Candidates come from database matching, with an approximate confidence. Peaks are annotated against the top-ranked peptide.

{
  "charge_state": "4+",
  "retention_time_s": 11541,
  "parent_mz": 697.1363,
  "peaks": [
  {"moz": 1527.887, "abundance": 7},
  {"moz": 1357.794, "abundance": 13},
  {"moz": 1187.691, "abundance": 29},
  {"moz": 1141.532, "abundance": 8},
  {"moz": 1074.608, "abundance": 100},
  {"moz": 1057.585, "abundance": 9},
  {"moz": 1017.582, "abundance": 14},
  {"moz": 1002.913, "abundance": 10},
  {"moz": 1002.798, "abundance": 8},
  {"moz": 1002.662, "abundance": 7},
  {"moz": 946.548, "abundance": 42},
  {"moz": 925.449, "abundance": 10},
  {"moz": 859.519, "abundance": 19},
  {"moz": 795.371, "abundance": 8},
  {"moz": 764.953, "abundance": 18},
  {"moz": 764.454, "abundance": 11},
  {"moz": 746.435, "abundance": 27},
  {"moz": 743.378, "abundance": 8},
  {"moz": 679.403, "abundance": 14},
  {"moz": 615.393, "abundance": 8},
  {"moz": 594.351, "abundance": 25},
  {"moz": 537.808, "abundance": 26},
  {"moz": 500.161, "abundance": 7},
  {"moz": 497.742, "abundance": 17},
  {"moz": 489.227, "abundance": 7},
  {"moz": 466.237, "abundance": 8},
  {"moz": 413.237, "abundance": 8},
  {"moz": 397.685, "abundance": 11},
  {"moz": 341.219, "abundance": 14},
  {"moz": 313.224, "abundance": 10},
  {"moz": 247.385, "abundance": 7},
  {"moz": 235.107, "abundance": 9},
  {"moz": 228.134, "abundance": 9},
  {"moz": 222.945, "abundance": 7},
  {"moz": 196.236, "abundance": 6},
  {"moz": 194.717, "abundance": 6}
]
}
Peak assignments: 615.393 (y5) | 746.435 (y6 +M) | 859.519 (y7 +L) | 946.548 (y8 +S) | 1017.582 (y9 +A) | 1074.608 (y10 +G) | 537.808 (y10++) | 1187.691 (y11 +I) | 594.351 (y11++) | 1357.794 (y13 +GL) | 679.403 (y13++) | 1527.887 (y15 +GL) | 764.454 (y15++) | 925.449 (b8) | 743.378 (b14++) | 1057.585 (y10-NH3) | 397.685 (b7-H2O++) | 497.742 (b9-H2O++) | 1141.532 (b10-H2O) | 228.134 (internal GLG) | 235.107 (internal SF) | 313.224 (internal ALK) | 341.219 (internal GLGL) | 764.953 (y15++ iso1)
Candidates:
#1 M(ox)QQGIHTISFVGLGLIGASLMQALKR | 0.90
Mods: oxidation on M1
Calculated mass: 2784.5143 Da
Mass error: +0.7 ppm
Bonds covered: 11 of 25
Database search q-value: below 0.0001
Taxon: Chlorobaculum tepidum
Observed mass: 2784.516 Da
Order not fixed by the main ion series: M1-I8, S9-V11, G12-L13, Q22-R26

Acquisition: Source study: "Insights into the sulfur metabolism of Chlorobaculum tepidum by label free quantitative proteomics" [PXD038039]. The sample was prepared from Chlorobaculum tepidum TLS. Recorded for this sample: material: whole cell lysate; time: 20 hours post incubation. Proteins were digested with trypsin. The method of fragmentation was HCD.